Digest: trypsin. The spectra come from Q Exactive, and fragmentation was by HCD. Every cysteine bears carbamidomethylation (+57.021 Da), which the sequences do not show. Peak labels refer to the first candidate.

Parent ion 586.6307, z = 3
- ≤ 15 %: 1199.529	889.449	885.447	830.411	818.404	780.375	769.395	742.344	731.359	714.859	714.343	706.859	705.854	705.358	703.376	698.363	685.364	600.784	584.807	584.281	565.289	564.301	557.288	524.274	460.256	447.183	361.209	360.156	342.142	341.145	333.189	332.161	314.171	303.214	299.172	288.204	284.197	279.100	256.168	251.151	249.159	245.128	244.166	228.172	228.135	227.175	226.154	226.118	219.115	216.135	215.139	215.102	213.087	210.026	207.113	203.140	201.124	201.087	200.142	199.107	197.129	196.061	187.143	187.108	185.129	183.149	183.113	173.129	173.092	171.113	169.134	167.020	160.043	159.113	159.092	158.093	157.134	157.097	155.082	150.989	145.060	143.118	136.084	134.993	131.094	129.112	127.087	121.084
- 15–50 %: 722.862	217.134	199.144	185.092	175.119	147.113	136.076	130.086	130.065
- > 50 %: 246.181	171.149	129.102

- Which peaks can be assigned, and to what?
  147.113 y(1); 246.181 y(2); 361.209 y(3); 524.274 y(4); 742.344 y(5); 557.288 y(8)^2+; 722.862 y(11)^2+; 780.375 y(12)^2+; 199.144 b(2); 314.171 b(3); 129.102 y(1)-H2O; 130.086 y(1)-NH3; 228.172 y(2)-H2O; 714.343 y(11)-NH3^2+; 171.149 a(2); 185.092 internal-DP-CO; 187.108 internal-VD-CO; 213.087 internal-DP; 215.102 internal-VD; 216.135 internal-SK; 217.134 internal-PF-CO; 245.128 internal-PF; 279.100 internal-YD; 332.161 internal-PFS; 360.156 internal-DPF; 460.256 internal-PFSK; 703.376 internal-PFSKKD; 136.076 immonium Y; 159.092 immonium W

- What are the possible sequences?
  VVDPFSKKDW(diox)YDVK - highly likely

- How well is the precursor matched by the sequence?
  The calculated m/z comes out at 586.6297, for an error of +1.7 ppm.